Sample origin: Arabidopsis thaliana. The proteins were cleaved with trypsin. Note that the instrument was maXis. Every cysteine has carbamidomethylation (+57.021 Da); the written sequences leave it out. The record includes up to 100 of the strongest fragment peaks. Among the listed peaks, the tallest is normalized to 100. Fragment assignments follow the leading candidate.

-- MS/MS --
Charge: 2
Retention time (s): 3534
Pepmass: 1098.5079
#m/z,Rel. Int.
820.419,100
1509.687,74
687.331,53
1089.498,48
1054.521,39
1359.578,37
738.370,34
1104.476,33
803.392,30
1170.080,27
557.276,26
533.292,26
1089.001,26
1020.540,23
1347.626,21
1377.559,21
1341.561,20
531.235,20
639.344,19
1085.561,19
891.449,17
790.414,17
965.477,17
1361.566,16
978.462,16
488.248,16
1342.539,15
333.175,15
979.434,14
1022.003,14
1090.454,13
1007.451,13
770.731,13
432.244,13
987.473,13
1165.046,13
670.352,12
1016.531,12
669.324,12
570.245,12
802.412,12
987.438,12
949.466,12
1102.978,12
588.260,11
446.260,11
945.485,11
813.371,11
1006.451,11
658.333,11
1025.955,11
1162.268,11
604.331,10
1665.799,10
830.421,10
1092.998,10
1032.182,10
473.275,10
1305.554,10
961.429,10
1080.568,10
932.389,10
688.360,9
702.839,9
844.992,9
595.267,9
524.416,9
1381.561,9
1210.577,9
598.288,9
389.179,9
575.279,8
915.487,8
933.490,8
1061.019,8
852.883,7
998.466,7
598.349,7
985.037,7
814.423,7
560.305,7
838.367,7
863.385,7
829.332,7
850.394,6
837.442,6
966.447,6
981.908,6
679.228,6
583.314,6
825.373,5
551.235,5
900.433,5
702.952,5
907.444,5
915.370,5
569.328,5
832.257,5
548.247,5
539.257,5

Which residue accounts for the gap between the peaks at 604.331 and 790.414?
It works out to 186.083, which fits tryptophan (W) (residue mass 186.079).

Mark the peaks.
333.18 [y3]; 446.26 [y4]; 531.24 [b6]; 533.29 [y5]; 570.25 [b7-H2O]; 588.26 [b7]; 604.33 [y6]; 669.32 [b8-H2O]; 687.33 [b8]; 790.41 [y7]; 850.39 [b9]; 891.45 [y8]; 961.43 [b10-H2O]; 979.43 [b10]; 1006.45 [y18 2+]; 1054.52 [y9]; 1089.50 [parent-H2O 2+]; 1305.55 [b12]; 1509.69 [y12]; 1665.80 [y14]

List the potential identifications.
LASDGSGVYEYYTWASLGEK (confident)

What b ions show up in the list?
b6, b7, b8, b9, b10 and b12.

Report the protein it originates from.
(thale cress) hypothetical protein (AT9943_LOCUS14298, A0A7G2EWY5), residues 742 to 761 (other genes whose proteins hold it: 5).